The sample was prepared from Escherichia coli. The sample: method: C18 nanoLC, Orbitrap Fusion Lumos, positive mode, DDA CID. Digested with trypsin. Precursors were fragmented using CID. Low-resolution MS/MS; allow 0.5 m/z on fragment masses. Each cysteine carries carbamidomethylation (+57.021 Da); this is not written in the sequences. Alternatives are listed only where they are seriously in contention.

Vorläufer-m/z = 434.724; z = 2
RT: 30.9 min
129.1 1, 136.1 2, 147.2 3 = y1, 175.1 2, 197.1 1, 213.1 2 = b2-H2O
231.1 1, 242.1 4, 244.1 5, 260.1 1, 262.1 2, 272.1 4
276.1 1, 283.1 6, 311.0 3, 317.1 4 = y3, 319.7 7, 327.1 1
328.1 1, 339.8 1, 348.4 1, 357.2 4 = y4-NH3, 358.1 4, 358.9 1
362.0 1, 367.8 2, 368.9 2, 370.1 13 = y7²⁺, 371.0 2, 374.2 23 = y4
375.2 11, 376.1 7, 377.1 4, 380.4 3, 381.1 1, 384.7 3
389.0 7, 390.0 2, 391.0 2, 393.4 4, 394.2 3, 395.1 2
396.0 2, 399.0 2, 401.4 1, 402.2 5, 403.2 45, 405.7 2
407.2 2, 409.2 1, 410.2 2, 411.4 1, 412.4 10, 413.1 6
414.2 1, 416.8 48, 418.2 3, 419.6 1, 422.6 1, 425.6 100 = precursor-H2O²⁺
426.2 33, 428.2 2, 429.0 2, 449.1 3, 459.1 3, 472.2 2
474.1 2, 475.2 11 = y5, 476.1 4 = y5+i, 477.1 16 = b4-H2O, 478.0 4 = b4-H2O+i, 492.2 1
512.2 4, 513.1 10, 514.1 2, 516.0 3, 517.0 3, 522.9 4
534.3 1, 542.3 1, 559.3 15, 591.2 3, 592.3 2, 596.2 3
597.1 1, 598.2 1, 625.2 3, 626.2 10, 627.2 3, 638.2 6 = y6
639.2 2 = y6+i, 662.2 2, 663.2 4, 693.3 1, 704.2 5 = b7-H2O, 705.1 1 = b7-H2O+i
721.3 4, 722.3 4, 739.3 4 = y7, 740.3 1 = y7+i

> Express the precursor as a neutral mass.
The calculation (m/z − 1.00728) × 2 returns 867.433 Da.

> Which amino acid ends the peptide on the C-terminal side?
Lysine, symbol K.

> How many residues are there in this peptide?
8 residues in total.

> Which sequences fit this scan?
ETYTGVAK [0.98]

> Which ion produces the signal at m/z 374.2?
The m/z 374.2 peak is y4, meaning the last 4 residues (GVAK), charge 1+.

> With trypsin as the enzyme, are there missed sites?
No site was missed.